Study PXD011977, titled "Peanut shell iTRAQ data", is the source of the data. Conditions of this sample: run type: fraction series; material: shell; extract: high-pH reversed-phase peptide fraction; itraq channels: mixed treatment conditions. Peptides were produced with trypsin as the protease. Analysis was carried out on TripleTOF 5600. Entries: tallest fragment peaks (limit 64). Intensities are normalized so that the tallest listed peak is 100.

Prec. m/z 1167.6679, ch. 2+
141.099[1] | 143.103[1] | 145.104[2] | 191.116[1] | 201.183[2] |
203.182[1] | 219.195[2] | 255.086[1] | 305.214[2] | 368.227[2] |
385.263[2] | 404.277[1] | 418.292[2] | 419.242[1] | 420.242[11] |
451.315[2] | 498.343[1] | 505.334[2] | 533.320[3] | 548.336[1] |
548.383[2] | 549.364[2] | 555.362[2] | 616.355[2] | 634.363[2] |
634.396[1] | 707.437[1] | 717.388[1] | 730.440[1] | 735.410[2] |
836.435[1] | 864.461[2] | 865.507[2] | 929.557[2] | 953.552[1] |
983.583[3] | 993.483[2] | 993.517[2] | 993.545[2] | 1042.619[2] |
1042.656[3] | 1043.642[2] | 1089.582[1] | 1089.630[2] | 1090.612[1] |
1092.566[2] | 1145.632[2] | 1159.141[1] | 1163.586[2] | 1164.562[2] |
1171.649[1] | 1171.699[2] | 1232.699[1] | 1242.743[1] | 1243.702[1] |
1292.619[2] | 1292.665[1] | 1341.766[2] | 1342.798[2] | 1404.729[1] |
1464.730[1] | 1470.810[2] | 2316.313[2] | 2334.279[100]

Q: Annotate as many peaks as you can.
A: y3 +PIR (385.263), y4 +L (498.343), y5 +G (555.362), y8 +NFL (929.557), y9 +L (1042.656), y10 +E (1171.699), y11 +A (1242.743), y12 +V (1341.766), y13 +E (1470.810), b1 +(itraq8)-D (420.242), b2 +L (533.320), b3 +T (634.363), b4 +T (735.410), b5 +E (864.461), b6 +E (993.517), b7 +V (1092.566), b9 +AE (1292.665), y3-17 (368.227), b3-18 (616.355), a2 (505.334), parent-17(2+) (1159.141), parent (2334.279), whole tag (305.214)

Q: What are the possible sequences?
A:
1) (itraq8)-DLTTEEVAELNFLGLPIR: confident

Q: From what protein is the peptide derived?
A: C3H1-type domain-containing protein (Ahy_A01g002501, A0A445EQT6), residues 260 to 277; it is shared, with other genes numbering 1.

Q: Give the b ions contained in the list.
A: b1, b2, b3, b4, b5, b6, b7 and b9.

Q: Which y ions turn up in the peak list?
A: y3, y4, y5, y8, y9, y10, y11, y12 and y13.

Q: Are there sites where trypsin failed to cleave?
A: None.